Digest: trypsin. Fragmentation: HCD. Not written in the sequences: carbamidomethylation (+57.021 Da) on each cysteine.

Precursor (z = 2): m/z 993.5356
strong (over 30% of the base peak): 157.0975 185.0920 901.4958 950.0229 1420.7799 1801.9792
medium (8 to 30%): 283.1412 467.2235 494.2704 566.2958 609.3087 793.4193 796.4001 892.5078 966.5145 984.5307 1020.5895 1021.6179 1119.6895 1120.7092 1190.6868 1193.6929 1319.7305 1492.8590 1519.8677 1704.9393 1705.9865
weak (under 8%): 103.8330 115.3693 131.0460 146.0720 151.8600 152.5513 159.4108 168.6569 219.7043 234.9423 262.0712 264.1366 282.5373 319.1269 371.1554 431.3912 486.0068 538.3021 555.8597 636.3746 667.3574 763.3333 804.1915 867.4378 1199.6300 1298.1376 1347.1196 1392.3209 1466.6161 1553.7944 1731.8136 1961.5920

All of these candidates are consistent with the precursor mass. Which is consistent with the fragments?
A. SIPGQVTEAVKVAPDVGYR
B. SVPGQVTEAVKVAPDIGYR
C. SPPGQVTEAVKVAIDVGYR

Option: C; peptide: SPPGQVTEAVKVAIDVGYR. Tally of matched b and y ions: 3 for A, 1 for B and 16 for C.

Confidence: 99%
Fragment ions:
- 157.0975: a2
- 185.0920: b2
- 264.1366: b3-H2O
- 283.1412: PGQ internal
- 467.2235: b5
- 494.2704: y4
- 538.3021: a6
- 566.2958: b6
- 609.3087: y5
- 793.4193: y7
- 867.4378: b9
- 901.4958: y17 2+
- 950.0229: y18 2+
- 984.5307: precursor-H2O 2+
- 1020.5895: y9
- 1190.6868: y11
- 1319.7305: y12
- 1420.7799: y13
- 1519.8677: y14
- 1704.9393: y16
- 1801.9792: y17